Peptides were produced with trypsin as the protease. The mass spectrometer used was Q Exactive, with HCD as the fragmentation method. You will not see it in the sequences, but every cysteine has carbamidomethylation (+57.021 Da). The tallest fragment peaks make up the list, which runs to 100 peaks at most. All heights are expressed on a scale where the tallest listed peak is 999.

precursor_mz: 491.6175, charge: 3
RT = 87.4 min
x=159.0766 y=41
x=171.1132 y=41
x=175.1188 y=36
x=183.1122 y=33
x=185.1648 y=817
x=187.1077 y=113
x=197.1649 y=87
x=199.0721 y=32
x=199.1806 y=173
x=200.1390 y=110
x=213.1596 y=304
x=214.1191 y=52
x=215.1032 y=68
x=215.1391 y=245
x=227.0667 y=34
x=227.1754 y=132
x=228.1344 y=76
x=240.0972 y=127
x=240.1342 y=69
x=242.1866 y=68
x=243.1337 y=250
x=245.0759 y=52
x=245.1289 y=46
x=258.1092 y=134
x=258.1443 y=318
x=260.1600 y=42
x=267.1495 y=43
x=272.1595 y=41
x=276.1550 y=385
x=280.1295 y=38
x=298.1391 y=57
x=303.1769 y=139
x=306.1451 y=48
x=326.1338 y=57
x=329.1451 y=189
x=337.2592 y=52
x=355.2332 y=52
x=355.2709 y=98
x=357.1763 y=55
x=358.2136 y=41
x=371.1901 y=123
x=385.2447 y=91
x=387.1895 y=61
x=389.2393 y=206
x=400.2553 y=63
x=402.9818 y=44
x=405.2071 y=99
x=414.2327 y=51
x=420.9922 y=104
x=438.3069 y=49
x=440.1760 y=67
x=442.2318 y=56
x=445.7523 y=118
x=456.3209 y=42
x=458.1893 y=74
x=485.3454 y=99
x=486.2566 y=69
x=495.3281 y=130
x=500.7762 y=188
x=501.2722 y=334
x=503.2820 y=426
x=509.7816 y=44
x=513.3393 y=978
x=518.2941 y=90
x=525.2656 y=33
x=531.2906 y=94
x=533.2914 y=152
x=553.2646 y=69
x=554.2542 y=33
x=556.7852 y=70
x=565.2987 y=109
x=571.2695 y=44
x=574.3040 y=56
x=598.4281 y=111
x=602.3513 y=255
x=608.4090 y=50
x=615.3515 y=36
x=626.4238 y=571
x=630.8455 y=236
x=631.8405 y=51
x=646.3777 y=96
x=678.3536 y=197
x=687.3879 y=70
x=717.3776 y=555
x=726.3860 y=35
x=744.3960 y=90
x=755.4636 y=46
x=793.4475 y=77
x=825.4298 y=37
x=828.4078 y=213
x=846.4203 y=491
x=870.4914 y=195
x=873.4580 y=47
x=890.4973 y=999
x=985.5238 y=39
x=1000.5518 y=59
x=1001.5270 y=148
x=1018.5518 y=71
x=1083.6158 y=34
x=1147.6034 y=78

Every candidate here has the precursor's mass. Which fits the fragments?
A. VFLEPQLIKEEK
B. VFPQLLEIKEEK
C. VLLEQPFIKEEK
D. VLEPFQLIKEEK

C; VLLEQPFIKEEK. The b and y ions that match come to 5 for A, 5 for B, 14 for C and 7 for D.

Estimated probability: 99%
Ions assigned: 185.1648 (a2); 213.1596 (b2); 258.1443 (y2-H2O); 267.1495 (y4++); 276.1550 (y2); 358.2136 (int. PFI); 371.1901 (int. LEQ); 387.1895 (y3-H2O); 445.7523 (y7++); 500.7762 (y8-H2O++); 501.2722 (y8-NH3++); 509.7816 (y8++); 518.2941 (int. FIKE); 533.2914 (y4); 565.2987 (y9-H2O++); 574.3040 (y9++); 615.3515 (int. PFIKE); 630.8455 (y10++); 646.3777 (y5); 687.3879 (y11++); 744.3960 (int. PFIKEE); 793.4475 (y6); 890.4973 (y7); 1000.5518 (y8-H2O); 1001.5270 (y8-NH3); 1018.5518 (y8); 1147.6034 (y9)
Another precursor seems to contribute: KLITGIEDVNIEK, charge 3, m/z 491.28; its peaks: 242.1866 (b2); 355.2709 (b3); 389.2393 (y3); 456.3209 (b4); 503.2820 (y4); 513.3393 (b5); 602.3513 (y5); 626.4238 (b6); 717.3776 (y6); 755.4636 (b7); 846.4203 (y7); 870.4914 (b8)